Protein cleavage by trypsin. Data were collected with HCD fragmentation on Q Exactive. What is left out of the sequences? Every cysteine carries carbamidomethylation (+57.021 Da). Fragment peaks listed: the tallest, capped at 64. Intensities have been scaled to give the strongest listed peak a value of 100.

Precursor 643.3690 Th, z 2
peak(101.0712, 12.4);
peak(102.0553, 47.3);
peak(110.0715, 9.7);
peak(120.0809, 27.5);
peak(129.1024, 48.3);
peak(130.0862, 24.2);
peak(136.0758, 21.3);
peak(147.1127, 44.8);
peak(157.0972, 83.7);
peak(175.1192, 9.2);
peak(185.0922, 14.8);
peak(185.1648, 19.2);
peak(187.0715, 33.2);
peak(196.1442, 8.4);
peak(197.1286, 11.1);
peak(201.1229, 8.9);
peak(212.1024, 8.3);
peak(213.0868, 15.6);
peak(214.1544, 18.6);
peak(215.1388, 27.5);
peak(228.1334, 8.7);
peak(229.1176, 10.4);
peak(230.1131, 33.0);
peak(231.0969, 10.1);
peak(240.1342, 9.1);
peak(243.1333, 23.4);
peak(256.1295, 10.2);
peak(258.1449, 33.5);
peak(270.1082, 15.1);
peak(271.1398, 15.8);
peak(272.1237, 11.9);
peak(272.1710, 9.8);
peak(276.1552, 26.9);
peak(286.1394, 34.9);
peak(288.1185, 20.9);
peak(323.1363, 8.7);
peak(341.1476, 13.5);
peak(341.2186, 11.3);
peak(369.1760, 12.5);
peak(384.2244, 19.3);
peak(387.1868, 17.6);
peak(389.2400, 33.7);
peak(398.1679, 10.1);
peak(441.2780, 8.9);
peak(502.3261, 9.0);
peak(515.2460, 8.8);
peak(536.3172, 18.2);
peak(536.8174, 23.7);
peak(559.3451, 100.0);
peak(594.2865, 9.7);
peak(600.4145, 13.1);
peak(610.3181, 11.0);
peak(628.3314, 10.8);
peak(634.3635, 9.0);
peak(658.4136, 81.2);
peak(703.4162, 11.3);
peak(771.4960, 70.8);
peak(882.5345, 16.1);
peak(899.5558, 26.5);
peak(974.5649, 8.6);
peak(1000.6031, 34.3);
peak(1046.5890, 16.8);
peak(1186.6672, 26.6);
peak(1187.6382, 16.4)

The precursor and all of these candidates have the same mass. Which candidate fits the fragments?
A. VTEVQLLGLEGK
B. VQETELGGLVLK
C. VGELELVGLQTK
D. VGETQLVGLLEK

D, peptide VGETQLVGLLEK. b and y ions with a match: 3 for A, 3 for B, 5 for C and 15 for D.

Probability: 99%
Matched peaks: 101.0712 (imm Q); 102.0553 (imm E); 129.1024 (a2); 130.0862 (y1-NH3); 147.1127 (y1); 157.0972 (b2); 187.0715 (int GE); 212.1024 (int TQ-H2O); 213.0868 (int ET-H2O); 215.1388 (int LE-CO); 230.1131 (int TQ); 231.0969 (int ET); 243.1333 (int LE); 258.1449 (a3); 270.1082 (int GET-H2O); 276.1552 (y2); 286.1394 (b3); 288.1185 (int GET); 341.2186 (int QLV); 369.1760 (b4-H2O); 387.1868 (b4); 389.2400 (y3); 441.2780 (y8-H2O(2+)); 502.3261 (y4); 515.2460 (b5); 559.3451 (y5); 610.3181 (b6-H2O); 628.3314 (b6); 634.3635 (precursor-H2O(2+)); 658.4136 (y6); 771.4960 (y7); 882.5345 (y8-NH3); 899.5558 (y8); 1000.6031 (y9); 1186.6672 (y11)